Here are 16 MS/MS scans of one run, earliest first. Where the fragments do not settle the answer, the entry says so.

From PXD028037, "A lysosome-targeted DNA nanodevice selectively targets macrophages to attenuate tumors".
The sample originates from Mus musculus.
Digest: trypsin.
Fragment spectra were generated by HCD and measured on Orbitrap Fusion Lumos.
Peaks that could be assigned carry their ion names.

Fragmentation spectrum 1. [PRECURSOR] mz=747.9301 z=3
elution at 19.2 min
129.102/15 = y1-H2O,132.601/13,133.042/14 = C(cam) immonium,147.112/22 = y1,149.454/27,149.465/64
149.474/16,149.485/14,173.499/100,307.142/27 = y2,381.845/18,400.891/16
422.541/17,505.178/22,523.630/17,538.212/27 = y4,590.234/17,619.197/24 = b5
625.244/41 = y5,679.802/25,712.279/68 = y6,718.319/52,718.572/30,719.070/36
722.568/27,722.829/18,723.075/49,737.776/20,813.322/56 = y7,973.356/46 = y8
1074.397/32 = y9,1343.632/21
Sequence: PNC[Carbamidomethyl]SC[Carbamidomethyl]STGGSC[Carbamidomethyl]TC[Carbamidomethyl]TSSC[Carbamidomethyl]AC[Carbamidomethyl]K (0.90)
Protein: Metallothionein-1 (Mt1, P02802)

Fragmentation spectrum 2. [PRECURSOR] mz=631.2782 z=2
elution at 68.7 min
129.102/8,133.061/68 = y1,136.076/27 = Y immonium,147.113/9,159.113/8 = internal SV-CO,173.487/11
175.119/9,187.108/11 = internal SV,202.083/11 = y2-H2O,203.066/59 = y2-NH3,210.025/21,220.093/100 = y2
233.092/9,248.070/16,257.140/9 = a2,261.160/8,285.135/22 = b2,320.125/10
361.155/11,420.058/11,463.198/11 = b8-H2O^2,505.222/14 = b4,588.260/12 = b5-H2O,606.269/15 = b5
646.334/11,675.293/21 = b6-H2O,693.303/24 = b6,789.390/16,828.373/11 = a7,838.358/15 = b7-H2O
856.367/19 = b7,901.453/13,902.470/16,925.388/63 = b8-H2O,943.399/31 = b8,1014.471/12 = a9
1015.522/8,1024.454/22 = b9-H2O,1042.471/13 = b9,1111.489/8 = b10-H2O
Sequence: HFGYTSYSVSN (0.99)
Protein: Cathepsin B (Ctsb, P10605)

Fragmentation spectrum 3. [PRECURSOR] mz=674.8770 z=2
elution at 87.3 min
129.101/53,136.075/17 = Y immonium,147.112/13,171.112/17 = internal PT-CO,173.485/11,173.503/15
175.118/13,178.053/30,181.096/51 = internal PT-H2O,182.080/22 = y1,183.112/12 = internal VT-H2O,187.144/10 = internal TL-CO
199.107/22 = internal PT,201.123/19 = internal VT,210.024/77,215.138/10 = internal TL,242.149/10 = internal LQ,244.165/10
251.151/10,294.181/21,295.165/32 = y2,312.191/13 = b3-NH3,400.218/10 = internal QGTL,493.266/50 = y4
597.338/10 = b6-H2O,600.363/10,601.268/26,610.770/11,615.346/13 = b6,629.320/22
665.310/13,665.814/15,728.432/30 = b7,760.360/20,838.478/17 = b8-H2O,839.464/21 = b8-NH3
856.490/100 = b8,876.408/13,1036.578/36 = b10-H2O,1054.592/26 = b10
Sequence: KVTQGTLQPTLY (0.90)
Protein: Protein flightless-1 homolog (Flii, Q9JJ28)

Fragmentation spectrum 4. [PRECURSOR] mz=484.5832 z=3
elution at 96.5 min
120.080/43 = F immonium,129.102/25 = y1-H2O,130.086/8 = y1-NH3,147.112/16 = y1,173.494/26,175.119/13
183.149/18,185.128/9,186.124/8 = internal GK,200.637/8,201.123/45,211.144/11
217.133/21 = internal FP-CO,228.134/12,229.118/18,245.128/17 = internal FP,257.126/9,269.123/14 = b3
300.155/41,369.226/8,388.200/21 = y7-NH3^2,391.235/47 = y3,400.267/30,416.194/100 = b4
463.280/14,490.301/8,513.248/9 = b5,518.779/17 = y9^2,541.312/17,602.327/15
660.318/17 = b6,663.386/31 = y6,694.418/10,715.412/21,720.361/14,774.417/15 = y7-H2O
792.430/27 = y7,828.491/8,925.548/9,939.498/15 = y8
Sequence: QS[Dehydrated]AFPFESGKPFK (0.80)

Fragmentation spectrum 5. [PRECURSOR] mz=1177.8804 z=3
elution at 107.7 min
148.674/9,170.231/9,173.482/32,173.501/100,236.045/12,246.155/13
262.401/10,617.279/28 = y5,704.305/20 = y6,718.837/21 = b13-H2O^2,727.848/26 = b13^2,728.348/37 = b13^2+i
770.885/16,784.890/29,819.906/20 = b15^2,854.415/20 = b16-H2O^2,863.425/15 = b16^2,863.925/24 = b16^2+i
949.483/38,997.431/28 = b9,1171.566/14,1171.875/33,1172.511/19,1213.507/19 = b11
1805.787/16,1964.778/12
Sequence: RPAGQQDEDTDKLLASPDASTLENSWSPDEEK via the M+2 peak (0.60)

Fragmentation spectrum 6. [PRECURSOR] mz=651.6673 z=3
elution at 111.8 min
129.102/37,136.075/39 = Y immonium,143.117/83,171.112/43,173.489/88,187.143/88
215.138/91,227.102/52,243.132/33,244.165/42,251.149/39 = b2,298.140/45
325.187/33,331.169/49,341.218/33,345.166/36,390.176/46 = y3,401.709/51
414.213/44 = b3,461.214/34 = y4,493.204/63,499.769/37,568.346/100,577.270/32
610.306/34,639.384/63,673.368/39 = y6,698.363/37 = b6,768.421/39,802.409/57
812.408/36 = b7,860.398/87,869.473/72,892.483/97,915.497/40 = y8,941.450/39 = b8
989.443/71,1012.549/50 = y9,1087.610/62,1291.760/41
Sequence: IHYVGQNEPELLVAHAY (0.98)
Protein: Heme oxygenase 2 (Hmox2, O70252)

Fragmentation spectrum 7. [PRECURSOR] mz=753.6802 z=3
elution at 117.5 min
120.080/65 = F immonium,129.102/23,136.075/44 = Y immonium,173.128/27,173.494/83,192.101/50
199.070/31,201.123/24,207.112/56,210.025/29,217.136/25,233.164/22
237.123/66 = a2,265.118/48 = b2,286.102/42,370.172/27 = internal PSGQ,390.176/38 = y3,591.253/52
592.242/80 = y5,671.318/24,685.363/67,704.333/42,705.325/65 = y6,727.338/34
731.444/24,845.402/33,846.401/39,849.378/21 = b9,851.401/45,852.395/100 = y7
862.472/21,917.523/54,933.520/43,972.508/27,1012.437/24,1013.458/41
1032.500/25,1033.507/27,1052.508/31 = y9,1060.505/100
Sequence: YTPSGQSGAAASESLFISN[Deamidated]HAY (0.85)
Protein: Fructose-bisphosphate aldolase A (Aldoa, P05064)

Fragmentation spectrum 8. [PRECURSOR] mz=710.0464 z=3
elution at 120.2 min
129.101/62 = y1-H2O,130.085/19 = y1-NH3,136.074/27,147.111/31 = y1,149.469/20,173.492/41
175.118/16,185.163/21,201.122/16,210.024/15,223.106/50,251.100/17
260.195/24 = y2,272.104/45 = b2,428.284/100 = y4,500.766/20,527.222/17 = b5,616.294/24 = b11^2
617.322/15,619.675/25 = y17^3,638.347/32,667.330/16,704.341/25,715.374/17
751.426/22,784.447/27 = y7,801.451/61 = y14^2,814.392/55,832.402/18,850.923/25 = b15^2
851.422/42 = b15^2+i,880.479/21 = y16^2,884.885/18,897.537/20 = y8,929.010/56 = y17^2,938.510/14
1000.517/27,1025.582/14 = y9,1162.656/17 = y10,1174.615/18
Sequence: C[Pyro-carbamidomethyl]KPSAPQTLHQILQDPALK (0.75)

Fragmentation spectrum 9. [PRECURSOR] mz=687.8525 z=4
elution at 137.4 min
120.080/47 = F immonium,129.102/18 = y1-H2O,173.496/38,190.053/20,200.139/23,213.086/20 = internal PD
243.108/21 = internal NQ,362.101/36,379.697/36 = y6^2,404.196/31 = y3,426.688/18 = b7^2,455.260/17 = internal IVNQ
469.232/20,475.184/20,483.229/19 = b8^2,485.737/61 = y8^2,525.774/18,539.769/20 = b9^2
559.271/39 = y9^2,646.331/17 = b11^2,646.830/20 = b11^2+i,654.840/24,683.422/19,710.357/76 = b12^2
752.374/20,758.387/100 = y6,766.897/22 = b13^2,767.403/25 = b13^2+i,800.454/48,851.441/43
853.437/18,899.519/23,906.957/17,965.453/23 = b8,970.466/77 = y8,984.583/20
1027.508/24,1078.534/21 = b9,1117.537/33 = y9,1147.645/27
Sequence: C[Pyro-carbamidomethyl]KIDTHNIIVNQLVFPDPEKPC[Carbamidomethyl]K (0.35)

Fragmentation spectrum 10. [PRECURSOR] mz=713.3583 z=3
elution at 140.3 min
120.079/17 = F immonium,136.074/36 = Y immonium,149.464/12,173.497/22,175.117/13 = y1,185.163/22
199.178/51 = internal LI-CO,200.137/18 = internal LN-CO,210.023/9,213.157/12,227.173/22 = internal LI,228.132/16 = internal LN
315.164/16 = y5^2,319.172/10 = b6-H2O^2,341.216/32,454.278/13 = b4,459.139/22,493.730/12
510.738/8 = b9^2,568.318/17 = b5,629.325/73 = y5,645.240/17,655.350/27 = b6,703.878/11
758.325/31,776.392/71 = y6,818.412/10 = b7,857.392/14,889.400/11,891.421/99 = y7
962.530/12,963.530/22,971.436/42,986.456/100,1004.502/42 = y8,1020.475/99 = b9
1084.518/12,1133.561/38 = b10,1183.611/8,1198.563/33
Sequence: RSPLNSYSDLIDFPEVER via the M+1 peak (0.99)

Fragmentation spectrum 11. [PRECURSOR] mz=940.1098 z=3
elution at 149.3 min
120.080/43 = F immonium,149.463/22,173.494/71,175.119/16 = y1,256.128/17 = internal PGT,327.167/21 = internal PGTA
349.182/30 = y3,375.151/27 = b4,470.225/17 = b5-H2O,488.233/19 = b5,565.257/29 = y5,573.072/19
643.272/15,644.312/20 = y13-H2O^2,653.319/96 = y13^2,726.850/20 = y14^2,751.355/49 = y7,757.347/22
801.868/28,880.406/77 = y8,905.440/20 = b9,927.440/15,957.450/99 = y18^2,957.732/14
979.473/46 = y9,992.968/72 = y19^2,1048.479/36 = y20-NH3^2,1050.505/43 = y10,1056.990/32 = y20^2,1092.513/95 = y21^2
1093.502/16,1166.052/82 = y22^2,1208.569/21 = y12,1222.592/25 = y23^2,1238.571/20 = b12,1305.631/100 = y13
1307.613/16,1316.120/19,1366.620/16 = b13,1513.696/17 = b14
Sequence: TSGELFAQAPVDQFPGTAVESVTDSSR with a sodium ion in place of a proton (+21.982 Da); the site is not settled (0.90)
Protein: Adaptin ear-binding coat-associated protein 2 (Necap2, Q9D1J1)

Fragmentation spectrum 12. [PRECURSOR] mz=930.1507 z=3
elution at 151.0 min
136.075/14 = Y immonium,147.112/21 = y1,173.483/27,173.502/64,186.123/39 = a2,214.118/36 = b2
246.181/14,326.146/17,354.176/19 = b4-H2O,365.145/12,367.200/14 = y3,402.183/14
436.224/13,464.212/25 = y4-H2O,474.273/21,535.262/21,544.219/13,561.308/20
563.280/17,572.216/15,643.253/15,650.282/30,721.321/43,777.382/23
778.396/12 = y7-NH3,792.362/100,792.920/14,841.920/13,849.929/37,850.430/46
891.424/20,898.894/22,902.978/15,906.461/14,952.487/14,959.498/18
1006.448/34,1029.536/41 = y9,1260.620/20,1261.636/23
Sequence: NVASVC[Carbamidomethyl]LQIGYPTVASVPHSIIN[Deamidated]GYK (0.50)

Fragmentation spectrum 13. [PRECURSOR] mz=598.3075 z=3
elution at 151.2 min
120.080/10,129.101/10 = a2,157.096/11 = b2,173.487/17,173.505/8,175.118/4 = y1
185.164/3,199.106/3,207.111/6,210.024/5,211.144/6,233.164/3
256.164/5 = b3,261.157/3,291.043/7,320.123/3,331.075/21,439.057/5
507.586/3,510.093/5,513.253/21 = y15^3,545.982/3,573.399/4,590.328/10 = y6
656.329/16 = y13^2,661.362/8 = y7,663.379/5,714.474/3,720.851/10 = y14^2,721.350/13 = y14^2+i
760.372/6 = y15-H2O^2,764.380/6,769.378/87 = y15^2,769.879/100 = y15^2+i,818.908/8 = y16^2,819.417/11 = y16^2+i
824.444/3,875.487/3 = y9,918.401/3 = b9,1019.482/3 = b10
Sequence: GVVPEDAVETLAGSLGTR with a sodium ion in place of a proton (+21.982 Da); the site is not settled (0.90)
Protein: Calpastatin (Cast, P51125)

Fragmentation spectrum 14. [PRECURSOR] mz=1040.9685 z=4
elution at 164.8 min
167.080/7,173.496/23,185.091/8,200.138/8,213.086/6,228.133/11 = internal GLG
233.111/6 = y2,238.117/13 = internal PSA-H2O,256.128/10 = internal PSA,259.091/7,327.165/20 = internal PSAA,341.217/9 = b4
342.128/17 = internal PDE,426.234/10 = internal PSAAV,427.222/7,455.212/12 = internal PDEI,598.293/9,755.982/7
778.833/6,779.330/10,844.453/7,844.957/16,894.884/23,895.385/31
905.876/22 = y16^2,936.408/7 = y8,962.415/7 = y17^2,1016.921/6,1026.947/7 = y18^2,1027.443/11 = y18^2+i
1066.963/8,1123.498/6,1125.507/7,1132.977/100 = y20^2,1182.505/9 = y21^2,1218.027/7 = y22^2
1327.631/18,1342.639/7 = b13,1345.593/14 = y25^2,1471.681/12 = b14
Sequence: LGLGIDEDEVTAEEPSAAVPDEIPPLEGDEDASRMEEVD with a sodium ion in place of a proton (+21.982 Da) (unlocalised) (0.40)

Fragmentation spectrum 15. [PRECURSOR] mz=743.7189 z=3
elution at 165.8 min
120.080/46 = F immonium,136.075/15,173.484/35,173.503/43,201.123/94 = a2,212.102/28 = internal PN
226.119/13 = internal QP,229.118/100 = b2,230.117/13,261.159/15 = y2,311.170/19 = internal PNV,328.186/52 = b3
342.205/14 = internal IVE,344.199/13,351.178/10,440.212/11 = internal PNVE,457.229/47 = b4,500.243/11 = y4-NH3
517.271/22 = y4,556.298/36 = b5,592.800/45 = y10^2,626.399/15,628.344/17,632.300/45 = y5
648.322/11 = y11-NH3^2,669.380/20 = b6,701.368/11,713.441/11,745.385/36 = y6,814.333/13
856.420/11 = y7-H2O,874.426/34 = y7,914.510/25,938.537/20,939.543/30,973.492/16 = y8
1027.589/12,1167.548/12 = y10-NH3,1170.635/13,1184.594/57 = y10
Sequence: DIVEVLFTQPNVELN[Deamidated]QQNK (0.98)
Protein: Osteoclast-stimulating factor 1 (Ostf1, Q62422)

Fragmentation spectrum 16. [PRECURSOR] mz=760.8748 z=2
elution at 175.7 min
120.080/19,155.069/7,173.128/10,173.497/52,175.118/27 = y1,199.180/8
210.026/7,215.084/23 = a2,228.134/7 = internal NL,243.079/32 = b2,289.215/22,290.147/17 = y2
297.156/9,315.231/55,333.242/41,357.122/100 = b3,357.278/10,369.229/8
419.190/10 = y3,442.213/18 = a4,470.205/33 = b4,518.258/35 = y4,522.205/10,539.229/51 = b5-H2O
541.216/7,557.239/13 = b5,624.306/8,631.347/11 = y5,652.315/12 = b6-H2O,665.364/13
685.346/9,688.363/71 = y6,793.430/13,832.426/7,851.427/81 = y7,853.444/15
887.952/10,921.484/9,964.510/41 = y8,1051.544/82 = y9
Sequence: C[Pyro-carbamidomethyl]VNLSLYGIVEDR (0.75)